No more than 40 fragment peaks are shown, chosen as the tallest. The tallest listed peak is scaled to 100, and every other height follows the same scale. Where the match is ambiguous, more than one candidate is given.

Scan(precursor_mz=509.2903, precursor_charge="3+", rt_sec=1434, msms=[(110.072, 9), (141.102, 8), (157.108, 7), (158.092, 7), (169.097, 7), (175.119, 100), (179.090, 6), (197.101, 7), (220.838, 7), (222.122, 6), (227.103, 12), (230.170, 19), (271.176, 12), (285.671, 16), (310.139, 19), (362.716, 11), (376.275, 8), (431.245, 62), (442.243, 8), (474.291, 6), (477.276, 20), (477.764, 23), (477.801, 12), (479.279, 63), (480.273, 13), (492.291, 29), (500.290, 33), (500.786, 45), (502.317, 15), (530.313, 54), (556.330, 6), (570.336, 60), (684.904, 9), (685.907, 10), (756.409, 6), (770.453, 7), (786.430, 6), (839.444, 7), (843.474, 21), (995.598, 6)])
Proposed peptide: [TMT6plex]-GSGVPETVPAQVR
Confidence: good
Elemental formula: C63[13C]4H113N18[15N]O21; Monoisotopic mass: 1524.8463 Da; Precursor mass error: +1.8 ppm; Bond coverage: 5 of 12; Taxon: Oceanidesulfovibrio marinus; Observed mass: 1524.849 Da
Matched peaks: {"y1": 175.119, "b3": 431.245, "y5": 570.336, "b4": 530.313, "tag ion": 230.170, "y5^2": 285.671, "a4": 502.317, "int PE": 227.103, "int PA-CO": 141.102, "b7-H2O": 839.444, "y1-NH3": 158.092, "int PA": 169.097, "y7": 770.453, "y1-H2O": 157.108, "b6": 756.409}

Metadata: Sample origin: Oceanidesulfovibrio marinus. Recorded for this sample: run type: fraction series; strain: CS1; material: cells. enzyme=trypsin. Peptides were fragmented with HCD and the spectra were recorded on Q Exactive Plus.